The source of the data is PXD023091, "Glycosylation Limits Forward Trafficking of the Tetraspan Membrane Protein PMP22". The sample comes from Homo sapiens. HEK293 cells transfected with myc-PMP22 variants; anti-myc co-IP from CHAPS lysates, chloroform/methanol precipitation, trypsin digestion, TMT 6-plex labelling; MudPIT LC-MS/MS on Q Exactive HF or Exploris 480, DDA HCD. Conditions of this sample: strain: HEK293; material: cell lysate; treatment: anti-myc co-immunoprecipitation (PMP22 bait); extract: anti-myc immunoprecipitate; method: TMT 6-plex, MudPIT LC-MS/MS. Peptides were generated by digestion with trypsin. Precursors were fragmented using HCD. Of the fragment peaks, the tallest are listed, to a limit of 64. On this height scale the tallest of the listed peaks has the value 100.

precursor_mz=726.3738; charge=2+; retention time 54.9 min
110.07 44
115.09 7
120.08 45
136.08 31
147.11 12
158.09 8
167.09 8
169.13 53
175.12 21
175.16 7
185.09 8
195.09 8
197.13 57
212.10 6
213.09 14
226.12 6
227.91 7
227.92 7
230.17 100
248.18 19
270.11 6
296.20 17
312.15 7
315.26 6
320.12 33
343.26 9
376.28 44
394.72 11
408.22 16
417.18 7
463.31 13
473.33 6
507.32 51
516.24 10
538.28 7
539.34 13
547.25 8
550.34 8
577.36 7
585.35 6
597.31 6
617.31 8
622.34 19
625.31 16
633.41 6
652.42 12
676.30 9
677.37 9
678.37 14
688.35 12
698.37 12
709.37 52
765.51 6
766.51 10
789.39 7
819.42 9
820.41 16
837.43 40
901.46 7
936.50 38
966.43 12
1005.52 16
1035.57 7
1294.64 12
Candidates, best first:
- FGDPVVQSDMK[TMT6plex] - 0.99
Theoretical neutral mass: 1450.7329 Da
Error: +0.1 ppm
Matched intensity: 46%
Bonds covered: 8 of 10
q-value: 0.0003
Protein match: Heat shock 70 kDa protein 1A (HSPA1A, P0DMV8)
Protein's organism: Homo sapiens
Observed mass: 1450.733 Da
Interpreted peaks:
| m/z | ion |
|---|---|
| 120.08 | imm(F) |
| 230.17 | intact tag |
| 270.11 | int GDP |
| 296.20 | int PVV |
| 312.15 | int DPV |
| 320.12 | b3 |
| 376.28 | y1 |
| 417.18 | b4 |
| 507.32 | y2 |
| 516.24 | b5 |
| 597.31 | b6-H2O |
| 622.34 | y3 |
| 709.37 | y4 |
| 819.42 | y5-H2O |
| 820.41 | y5-NH3 |
| 837.43 | y5 |
| 936.50 | y6 |
| 1035.57 | y7 |